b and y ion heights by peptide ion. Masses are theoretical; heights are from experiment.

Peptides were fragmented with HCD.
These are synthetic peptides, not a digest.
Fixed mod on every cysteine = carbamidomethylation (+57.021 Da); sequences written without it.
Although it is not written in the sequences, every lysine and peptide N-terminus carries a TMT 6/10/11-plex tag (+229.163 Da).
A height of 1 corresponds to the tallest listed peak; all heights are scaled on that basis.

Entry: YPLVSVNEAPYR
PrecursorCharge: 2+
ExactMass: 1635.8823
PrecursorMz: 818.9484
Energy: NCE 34
x: [175.119,393.234,435.235,490.286,506.272,574.309,603.370,622.835,702.439,749.358,789.471,848.426,888.539,935.458,1002.582,1034.526,1131.625,1147.611,1202.662,1244.663,1462.778]
h: [0.13,0.80,0.08,0.04,0.33,0.03,0.11,0.03,0.11,0.04,0.08,0.04,0.04,0.15,0.04,0.10,0.13,0.03,0.09,1.00,0.03]
annotation: ["y(1)","b(1)","y(3)","b(2)","y(4)","y(10) 2+","b(3)","y(11) 2+","b(4)","y(6)","b(5)","y(7)","b(6)","y(8)","b(7)","y(9)","b(8)","y(10)","b(9)","y(11)","b(11)"]

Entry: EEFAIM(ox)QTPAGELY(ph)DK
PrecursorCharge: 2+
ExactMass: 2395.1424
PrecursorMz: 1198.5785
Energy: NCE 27
x: [359.213,376.276,488.255,491.303,601.289,635.324,706.361,734.332,819.445,847.416,966.480,1019.476,1033.480,1094.539,1104.518,1195.587,1201.570,1302.618,1363.677,1420.698,1549.741,1577.712,1690.796,1761.833,1908.902]
h: [0.15,0.82,0.22,0.11,0.02,0.25,0.35,0.11,0.64,0.16,0.21,0.02,0.23,0.25,0.07,0.68,1.00,0.23,0.10,0.03,0.05,0.18,0.05,0.03,0.03]
annotation: ["b(1)","y(1)","b(2)","y(2)","y(8) 2+","b(3)","b(4)","y(3)","b(5)","y(4)","b(6)","y(15) 2+","y(6)","b(7)","y(7)","b(8)","y(8)","y(9)","b(10)","b(11)","b(12)","y(11)","y(12)","y(13)","y(14)"]

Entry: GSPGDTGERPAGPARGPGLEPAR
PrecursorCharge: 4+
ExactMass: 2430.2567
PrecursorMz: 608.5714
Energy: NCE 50
x: [172.108,175.119,246.156,287.192,343.209,370.208,374.224,393.219,472.251,476.770,501.283,512.288,528.298,543.773,545.952,560.815,563.304,585.336,589.325,596.987,597.310,616.317,624.844,627.817,642.357,643.325,656.328,673.370,729.377,739.410,744.373,796.431,801.394,818.424,930.437,952.490,1086.538,1311.649]
h: [0.06,1.00,0.06,0.26,0.83,0.03,0.65,0.01,0.10,0.01,0.01,0.01,0.22,0.06,0.02,0.03,0.01,0.08,0.09,0.02,0.03,0.04,0.10,0.03,0.36,0.80,0.20,0.21,0.02,0.22,0.09,0.41,0.09,0.03,0.08,0.03,0.01,0.02]
annotation: ["y(3) 2+","y(1)","y(2)","b(1)","y(3)","y(7) 2+","b(2)","y(12) 3+","y(4)","y(9) 2+","y(15) 3+","y(10) 2+","b(4)","b(9) 2+","b(15) 3+","y(11) 2+","y(17) 3+","y(5)","y(12) 2+","y(18) 3+","b(17) 3+","b(18) 3+","y(13) 2+","b(11) 2+","y(6)","b(5)","b(12) 2+","y(14) 2+","b(21) 3+","y(7)","b(6)","y(8)","b(7)","b(15) 2+","b(8)","y(19) 2+","b(9)","b(12)"]

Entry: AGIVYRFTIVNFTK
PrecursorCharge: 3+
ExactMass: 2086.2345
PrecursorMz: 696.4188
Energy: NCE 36
x: [120.081,301.207,358.229,376.276,445.276,471.313,477.323,518.811,569.335,570.381,624.392,625.877,675.411,677.906,732.432,733.445,738.435,759.438,805.966,808.972,837.503,856.490,865.514,894.024,950.587,1051.635,1198.703,1463.857]
h: [0.41,0.33,0.22,0.96,0.37,0.48,0.74,0.07,0.30,0.74,0.59,0.19,0.59,0.07,0.56,0.48,1.00,0.15,0.26,0.22,0.63,0.22,0.44,0.52,0.30,0.26,0.19,0.07]
annotation: ["F immonium","b(1)","b(2)","y(1)","b(6) 2+","b(3)","y(2)","b(7) 2+","b(8) 2+","b(4)","y(3)","b(9) 2+","b(10) 2+","y(9) 2+","b(11) 2+","b(5)","y(4)","y(10) 2+","b(12) 2+","y(11) 2+","y(5)","b(13) 2+","y(12) 2+","y(13) 2+","y(6)","y(7)","y(8)","b(11)"]

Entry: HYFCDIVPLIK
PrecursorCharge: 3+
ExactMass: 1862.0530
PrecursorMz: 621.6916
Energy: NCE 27
x: [350.252,367.229,376.276,399.786,419.199,476.713,489.360,530.292,533.255,582.789,602.444,631.315,677.361,699.497,798.565,952.418,1065.503,1164.571]
h: [0.59,0.01,0.13,0.05,0.03,1.00,0.22,0.02,0.43,0.07,0.07,0.01,0.03,0.74,0.03,0.09,0.08,0.12]
annotation: ["y(4) 2+","b(1)","y(1)","y(5) 2+","b(4) 2+","b(5) 2+","y(2)","b(2)","b(6) 2+","b(7) 2+","y(3)","b(8) 2+","b(3)","y(4)","y(5)","b(5)","b(6)","b(7)"]

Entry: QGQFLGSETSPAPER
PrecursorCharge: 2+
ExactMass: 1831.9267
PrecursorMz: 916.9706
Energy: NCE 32
x: [175.119,304.162,358.229,401.214,415.250,472.251,543.309,569.304,656.336,690.377,757.384,803.461,860.483,886.427,947.515,973.458,1030.480,1076.557,1143.564,1177.605,1264.637,1290.632,1361.690,1418.691,1432.727,1475.713,1658.822]
h: [0.78,0.02,1.00,0.34,0.31,0.06,0.69,0.44,0.25,0.61,0.60,0.60,0.22,0.15,0.16,0.15,0.70,0.38,0.39,0.21,0.38,0.36,0.02,0.11,0.32,0.63,0.18]
annotation: ["y(1)","y(2)","b(1)","y(3)","b(2)","y(4)","b(3)","y(5)","y(6)","b(4)","y(7)","b(5)","b(6)","y(8)","b(7)","y(9)","y(10)","b(8)","y(11)","b(9)","b(10)","y(12)","b(11)","y(13)","b(12)","y(14)","b(14)"]

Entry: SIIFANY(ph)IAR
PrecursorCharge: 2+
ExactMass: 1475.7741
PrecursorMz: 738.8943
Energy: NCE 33
x: [175.119,246.156,317.202,359.240,430.286,543.370,602.270,690.439,716.313,761.476,787.350,875.519,934.418,1047.502,1118.548,1160.586,1231.633,1302.670]
h: [0.99,0.24,0.87,0.09,1.00,1.00,0.05,0.80,0.15,0.39,0.46,0.31,0.81,0.62,0.27,0.29,0.14,0.28]
annotation: ["y(1)","y(2)","b(1)","y(3)","b(2)","b(3)","y(4)","b(4)","y(5)","b(5)","y(6)","b(6)","y(7)","y(8)","b(7)","y(9)","b(8)","b(9)"]

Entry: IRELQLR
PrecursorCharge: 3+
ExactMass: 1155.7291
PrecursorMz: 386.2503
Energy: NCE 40
x: [175.119,250.181,288.203,314.703,343.254,371.245,407.748,416.262,435.274,529.346,628.398,658.388,741.482,869.541]
h: [1.00,0.19,0.25,0.25,0.31,0.12,0.05,0.29,0.14,0.23,0.02,0.20,0.03,0.02]
annotation: ["y(1)","b(2) 2+","y(2)","b(3) 2+","b(1)","b(4) 2+","y(6) 2+","y(3)","b(5) 2+","y(4)","b(3)","y(5)","b(4)","b(5)"]

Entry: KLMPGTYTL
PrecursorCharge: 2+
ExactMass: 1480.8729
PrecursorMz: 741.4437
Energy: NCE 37
x: [132.102,233.150,396.213,464.806,493.317,543.841,587.428,625.373,651.335,675.896,700.512,782.375,831.553,985.627,1086.675,1249.738]
h: [0.05,0.26,0.01,0.05,0.46,1.00,0.35,0.44,0.15,0.22,0.37,0.01,0.54,0.09,0.15,0.03]
annotation: ["y(1)","y(2)","y(3)","b(4) 2+","b(5) 2+","b(6) 2+","b(1)","b(7) 2+","y(6)","b(8) 2+","b(2)","y(7)","b(3)","b(5)","b(6)","b(7)"]